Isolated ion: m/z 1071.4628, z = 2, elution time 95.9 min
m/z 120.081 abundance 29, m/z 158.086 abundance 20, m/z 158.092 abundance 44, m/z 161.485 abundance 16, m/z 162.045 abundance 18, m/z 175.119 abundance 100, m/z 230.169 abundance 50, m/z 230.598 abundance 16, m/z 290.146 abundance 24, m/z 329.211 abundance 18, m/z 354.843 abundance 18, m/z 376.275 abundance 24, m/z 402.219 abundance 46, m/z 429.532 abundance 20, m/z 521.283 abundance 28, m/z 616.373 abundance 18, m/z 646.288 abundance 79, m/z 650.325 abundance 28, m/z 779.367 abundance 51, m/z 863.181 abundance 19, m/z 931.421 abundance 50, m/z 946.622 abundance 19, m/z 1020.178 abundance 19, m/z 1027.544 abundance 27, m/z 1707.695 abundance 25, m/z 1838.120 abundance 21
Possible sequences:
1) (+229.16)-GDEDLGDMGEDEEAQFR	90%
Elemental formula: C84[13C]4H133N22[15N]O37S
Calculated mass: 2140.9058 Da
Mass error: +2.4 ppm
Bonds covered: 7 of 16
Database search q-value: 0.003
Protein match: EF-hand calcium-binding domain-containing protein 4B (CRACR2A, Q9BSW2)
Organism: Homo sapiens
Measured neutral mass: 2140.911 Da
Peak annotations: 175.119 -> y1 | 646.288 -> b4 | 779.367 -> y6 | 931.421 -> b7 | 230.169 -> whole tag | 402.219 -> b2 | 158.092 -> y1-NH3 | 120.081 -> imm F | 521.283 -> y4 | 650.325 -> y5

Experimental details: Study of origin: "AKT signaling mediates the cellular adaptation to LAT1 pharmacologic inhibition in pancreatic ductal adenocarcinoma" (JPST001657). This sample is of Homo sapiens origin. Conditions of this sample: strain: MIA PaCa-2; material: cells. The proteins were cleaved with trypsin. The data come from Q Exactive.